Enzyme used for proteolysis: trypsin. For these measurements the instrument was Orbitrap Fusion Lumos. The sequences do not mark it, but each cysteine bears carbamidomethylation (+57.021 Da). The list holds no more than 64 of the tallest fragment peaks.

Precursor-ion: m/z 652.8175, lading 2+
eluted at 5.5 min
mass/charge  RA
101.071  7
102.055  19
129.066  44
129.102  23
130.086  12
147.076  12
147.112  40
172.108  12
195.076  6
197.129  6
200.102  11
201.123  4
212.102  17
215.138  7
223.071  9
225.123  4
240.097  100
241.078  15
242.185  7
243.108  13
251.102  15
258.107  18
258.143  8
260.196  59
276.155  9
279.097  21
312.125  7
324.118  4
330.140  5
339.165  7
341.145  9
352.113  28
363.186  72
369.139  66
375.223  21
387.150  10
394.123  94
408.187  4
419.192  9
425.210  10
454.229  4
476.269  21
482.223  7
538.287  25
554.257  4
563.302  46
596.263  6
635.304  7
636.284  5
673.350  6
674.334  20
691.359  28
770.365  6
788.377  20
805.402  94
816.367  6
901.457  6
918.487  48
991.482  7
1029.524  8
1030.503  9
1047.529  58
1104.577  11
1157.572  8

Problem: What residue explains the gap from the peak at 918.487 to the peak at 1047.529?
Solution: Gap: 129.042 | Match: glutamate (E) | Residue mass: 129.043

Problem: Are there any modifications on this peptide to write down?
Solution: No, none.

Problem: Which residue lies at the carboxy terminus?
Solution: Residue: lysine (K).

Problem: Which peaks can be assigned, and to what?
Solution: immonium Q at 101.071 | a1 at 102.055 | y1-H2O at 129.102 | y1-NH3 at 130.086 | y1 at 147.112 | internal SI at 201.123 | b2-H2O at 240.097 | b2-NH3 at 241.078 | internal NQ at 243.108 | b2 at 258.107 | y2-H2O at 258.143 | y2 at 276.155 | internal NQS at 330.140 | y3 at 363.186 | b3-H2O at 369.139 | b3 at 387.150 | y4 at 476.269 | b4-H2O at 482.223 | y5 at 563.302 | b5-H2O at 596.263 | y6-H2O at 673.350 | y6-NH3 at 674.334 | y6 at 691.359 | y7-NH3 at 788.377 | y7 at 805.402 | y8-NH3 at 901.457 | y8 at 918.487 | y9-H2O at 1029.524 | y9-NH3 at 1030.503 | y9 at 1047.529 | y10-H2O at 1157.572

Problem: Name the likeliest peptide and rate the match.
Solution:
#1 EQELNQSISEK (0.99)

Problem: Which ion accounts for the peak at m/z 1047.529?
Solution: m/z 1047.529 is labelled y9, which refers to the last 9 residues (ELNQSISEK), charge 1+.

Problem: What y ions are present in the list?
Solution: y1, y2, y3, y4, y5, y6, y7, y8 and y9.

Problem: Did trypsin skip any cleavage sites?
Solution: Missed cleavages: none.

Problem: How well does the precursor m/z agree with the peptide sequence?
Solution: Theory gives m/z 652.8201; the error is then -3.9 ppm.